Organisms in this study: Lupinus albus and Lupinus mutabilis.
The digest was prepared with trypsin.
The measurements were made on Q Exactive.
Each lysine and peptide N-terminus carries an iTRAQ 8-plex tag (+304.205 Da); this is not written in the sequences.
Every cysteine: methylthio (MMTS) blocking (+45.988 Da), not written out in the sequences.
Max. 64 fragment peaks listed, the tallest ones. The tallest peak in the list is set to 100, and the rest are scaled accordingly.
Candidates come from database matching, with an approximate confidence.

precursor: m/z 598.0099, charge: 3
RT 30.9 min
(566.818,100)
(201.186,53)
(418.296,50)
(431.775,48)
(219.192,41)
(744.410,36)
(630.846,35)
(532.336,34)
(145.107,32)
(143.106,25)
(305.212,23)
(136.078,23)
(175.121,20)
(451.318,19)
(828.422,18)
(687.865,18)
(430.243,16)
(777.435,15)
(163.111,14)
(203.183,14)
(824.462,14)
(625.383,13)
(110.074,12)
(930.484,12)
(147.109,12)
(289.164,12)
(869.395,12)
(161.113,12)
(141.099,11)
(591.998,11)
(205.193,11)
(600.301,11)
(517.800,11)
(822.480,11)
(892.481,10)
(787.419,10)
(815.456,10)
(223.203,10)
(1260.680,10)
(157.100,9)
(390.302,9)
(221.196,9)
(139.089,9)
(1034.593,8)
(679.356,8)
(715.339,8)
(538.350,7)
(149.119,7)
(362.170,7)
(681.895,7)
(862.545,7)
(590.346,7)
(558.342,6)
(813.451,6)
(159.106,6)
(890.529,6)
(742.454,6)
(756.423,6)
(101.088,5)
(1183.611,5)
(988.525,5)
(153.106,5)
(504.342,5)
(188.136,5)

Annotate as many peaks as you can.
175.12: y1
430.24: y4
862.55: y5
431.78: y5++
1034.59: y7
517.80: y7++
1260.68: y9
630.85: y9++
687.87: y10++
418.30: b1
532.34: b2
815.46: b5
930.48: b6
681.90: b7++
679.36: y10-NH3++
390.30: a1
504.34: a2
592.00: precursor-H2O+++
305.21: intact tag

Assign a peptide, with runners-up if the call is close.
1. LNPEGDKPSAR (99%)

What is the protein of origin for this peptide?
protein-serine/threonine phosphatase (Lalb_Chr02g0143001, A0A6A4QYN8, Lupinus albus), residues 196 to 206; the same sequence is also encoded elsewhere (other genes: 1).